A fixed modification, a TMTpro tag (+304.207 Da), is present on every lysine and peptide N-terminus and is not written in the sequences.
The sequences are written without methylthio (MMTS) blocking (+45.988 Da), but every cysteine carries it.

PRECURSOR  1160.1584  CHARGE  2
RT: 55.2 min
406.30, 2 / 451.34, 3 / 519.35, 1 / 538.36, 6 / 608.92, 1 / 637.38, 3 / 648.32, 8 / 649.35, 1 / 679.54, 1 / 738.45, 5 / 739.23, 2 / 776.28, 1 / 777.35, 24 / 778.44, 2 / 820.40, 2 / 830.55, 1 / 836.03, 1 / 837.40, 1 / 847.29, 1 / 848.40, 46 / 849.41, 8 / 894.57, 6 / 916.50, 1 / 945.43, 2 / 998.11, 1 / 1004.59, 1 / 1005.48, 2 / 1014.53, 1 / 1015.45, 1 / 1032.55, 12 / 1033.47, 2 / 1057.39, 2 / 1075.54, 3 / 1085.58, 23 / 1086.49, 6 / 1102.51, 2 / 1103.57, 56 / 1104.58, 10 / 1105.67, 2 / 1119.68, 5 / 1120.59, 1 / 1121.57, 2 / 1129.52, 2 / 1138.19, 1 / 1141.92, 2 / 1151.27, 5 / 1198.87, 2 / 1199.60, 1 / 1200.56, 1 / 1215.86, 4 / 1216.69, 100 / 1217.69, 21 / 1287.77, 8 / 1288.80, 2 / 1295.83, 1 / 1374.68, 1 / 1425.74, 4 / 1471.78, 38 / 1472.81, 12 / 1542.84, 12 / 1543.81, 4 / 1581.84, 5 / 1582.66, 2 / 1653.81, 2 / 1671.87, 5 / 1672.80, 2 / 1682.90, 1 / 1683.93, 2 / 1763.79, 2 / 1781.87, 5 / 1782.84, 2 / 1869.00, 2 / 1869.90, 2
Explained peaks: 451.34: y1, 538.36: y2, 637.38: y3, 738.45: y4, 894.57: y6, 1119.68: y8, 1216.69: y9, 1287.77: y10, 1471.78: y12, 1542.84: y13, 1671.87: y14, 648.32: b3, 777.35: b4, 848.40: b5, 1032.55: b7, 1103.57: b8, 1425.74: b11, 1581.84: b13, 1682.90: b14, 1781.87: b15, 1869.00: b16, 1005.48: y7-NH3, 1653.81: y14-H2O, 1085.58: b8-H2O, 1075.54: a8, 1151.27: parent-H2O²⁺, 649.35: b3 13C, 778.44: b4 13C, 849.41: b5 13C, 1033.47: b7 13C, 1086.49: b8-H2O 13C, 1104.58: b8 13C, 1120.59: y8 13C, 1217.69: y9 13C, 1288.80: y10 13C, 1472.81: y12 13C, 1543.81: y13 13C, 1582.66: b13 13C, 1672.80: y14 13C, 1869.90: b16 13C
Peptide call: TLEEAPSAPPQGVTVSK [0.99]
Mods: only the fixed ones
Chemical formula: C90[13C]14H173N21[15N]4O33
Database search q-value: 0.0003
Protein match: Roundabout homolog 1 (ROBO1, Q9Y6N7)
Position in protein: 770-786
Organism: Homo sapiens
Order not shown by the fragments: T1-E3, P6-S7, P10-Q11, G12-V13

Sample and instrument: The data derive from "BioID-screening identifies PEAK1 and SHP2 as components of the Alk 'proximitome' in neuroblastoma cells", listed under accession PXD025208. The sample was sourced from Homo sapiens. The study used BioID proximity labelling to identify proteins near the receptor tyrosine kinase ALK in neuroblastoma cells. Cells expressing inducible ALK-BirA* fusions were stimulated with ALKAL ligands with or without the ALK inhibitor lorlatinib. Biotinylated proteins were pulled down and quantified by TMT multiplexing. Sample conditions: strain: neuroblastoma cell line expressing inducible ALK-BirA*; material: cells; extract: streptavidin pull-down of biotinylated proteins. Enzyme used for proteolysis: trypsin. The spectra come from Orbitrap Fusion Lumos, and fragmentation was by CID. Expect fragment mass errors of up to 0.5 m/z.